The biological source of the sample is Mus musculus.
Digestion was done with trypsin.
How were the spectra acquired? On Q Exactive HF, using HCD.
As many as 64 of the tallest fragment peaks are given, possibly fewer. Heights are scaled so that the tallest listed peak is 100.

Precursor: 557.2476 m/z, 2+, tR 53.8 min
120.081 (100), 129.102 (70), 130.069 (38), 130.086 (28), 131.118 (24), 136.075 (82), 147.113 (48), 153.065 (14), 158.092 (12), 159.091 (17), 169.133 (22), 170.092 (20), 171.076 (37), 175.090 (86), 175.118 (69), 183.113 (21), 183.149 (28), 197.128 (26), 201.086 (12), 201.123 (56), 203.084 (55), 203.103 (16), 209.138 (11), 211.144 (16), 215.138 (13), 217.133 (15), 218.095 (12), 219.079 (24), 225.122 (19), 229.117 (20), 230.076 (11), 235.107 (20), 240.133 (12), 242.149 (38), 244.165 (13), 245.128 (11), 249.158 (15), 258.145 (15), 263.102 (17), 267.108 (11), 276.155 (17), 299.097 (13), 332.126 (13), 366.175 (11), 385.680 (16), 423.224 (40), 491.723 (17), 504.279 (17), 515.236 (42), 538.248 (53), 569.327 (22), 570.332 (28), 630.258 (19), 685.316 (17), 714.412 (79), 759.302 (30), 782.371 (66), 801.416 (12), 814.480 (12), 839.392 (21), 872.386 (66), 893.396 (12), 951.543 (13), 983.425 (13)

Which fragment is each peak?
147.113 y1 +K, 276.155 y2 +E, 423.224 y3 +F, 538.248 y4 +N(deam), 685.316 y5 +F, 782.371 y6 +P, 491.723 y8(2+) +AE, 203.084 b2 +MA, 332.126 b3 +E, 129.102 y1-H2O, 130.086 y1-NH3, 258.145 y2-H2O, 893.396 y7-H2O, 175.090 a2, 120.081 imm F

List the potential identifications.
{"MAEPFN(deam)FEK": "99%"}

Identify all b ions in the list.
b2 and b3.

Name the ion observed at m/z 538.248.
m/z: 538.248 | Ion: y4 | Description: the last 4 residues (NFEK), charge 1+